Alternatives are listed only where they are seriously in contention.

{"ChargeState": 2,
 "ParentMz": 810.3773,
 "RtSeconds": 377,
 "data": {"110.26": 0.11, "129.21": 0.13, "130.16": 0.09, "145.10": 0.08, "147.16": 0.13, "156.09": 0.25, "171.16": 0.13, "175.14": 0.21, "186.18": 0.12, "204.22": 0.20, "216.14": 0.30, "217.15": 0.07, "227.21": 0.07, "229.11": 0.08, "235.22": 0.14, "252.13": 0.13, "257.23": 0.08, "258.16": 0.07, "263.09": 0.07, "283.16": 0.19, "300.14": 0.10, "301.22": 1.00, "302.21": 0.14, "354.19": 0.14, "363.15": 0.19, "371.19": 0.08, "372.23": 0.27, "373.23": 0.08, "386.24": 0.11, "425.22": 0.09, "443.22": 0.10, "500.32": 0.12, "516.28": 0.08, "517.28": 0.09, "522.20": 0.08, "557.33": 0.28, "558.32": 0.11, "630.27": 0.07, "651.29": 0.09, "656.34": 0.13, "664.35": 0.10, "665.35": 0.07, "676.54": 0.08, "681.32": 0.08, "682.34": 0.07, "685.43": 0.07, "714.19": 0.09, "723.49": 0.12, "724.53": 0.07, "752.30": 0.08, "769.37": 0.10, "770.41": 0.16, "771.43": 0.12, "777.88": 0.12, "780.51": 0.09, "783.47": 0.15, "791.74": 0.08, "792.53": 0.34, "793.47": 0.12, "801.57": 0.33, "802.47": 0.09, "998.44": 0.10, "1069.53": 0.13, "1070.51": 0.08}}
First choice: SGAM(ox)STANNNVGGAAPGK
Reliability: confident
Mods: oxidation on M4
Molecular formula: C63H106N22O26S
Calculated monoisotopic mass: 1618.7369 Da
Intensity explained: 50%
From protein: Bacteriophage adsorption protein A (nfrA, P31600)
Organism: Escherichia coli
Neutral mass: 1618.740 Da
Residues the ladder does not order: S1-G2, S5-T6
Peak labels: y1 147.16; y2 204.22; y3 301.22; y4 372.23; y5 443.22; y6 500.32; y7 557.33; y8 656.34; y9 770.41; y11 998.44; y12 1069.53; b2 145.10; b3 216.14; b4 363.15; y1-H2O 129.21; y2-H2O 186.18; y3-H2O 283.16; y4-H2O 354.19; y5-H2O 425.22; precursor-H2O++ 801.57; y4 isotope 373.23; y7 isotope 558.32; y12 isotope 1070.51

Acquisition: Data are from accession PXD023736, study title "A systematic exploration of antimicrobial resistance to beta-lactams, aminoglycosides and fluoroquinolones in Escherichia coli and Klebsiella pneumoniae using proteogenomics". The sample analysed here came from Escherichia coli. Conditions of this sample: material: cell pellet; medium: Mueller-Hinton II broth; time: overnight culture. The proteins were cleaved with trypsin. The fragmentation method was HCD, and the measurements were made on Orbitrap Fusion Lumos. Fragments were measured at unit resolution, so match them within 0.5 m/z.